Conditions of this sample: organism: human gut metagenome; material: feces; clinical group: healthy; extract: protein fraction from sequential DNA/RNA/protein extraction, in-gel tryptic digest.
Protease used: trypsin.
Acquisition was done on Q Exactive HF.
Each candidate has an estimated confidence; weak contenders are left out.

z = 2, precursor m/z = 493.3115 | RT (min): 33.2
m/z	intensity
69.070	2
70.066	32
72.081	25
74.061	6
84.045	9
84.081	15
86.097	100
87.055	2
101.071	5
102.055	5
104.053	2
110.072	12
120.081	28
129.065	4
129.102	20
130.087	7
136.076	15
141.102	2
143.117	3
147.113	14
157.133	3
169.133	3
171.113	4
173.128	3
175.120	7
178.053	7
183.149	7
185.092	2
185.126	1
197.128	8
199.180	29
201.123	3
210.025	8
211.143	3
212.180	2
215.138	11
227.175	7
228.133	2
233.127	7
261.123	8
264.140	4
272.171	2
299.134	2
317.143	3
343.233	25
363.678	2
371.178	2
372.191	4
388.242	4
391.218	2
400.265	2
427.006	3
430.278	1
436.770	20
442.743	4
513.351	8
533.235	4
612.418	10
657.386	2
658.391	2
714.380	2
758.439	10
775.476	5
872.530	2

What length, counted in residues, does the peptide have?
The peptide is 8 residues long.

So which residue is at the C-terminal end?
That is arginine (R).

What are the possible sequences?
{"IPYVIKPR": 0.99}

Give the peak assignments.
86.097 immonium L/I
70.066 immonium P
72.081 immonium V
436.770 y7^2
136.076 immonium Y
84.081 immonium K-NH3
612.418 y5
513.351 y4
261.123 int. PY
175.120 y1
233.127 int. PY-CO
183.149 a2
775.476 y6
388.242 y6^2
211.143 b2
272.171 y2
400.265 y3
872.530 y7

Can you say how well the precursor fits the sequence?
The calculated m/z equals 493.3133; accordingly, the error equals -3.6 ppm.

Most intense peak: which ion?
That's immonium L/I at m/z 86.097, in other words the immonium ion of leucine or isoleucine.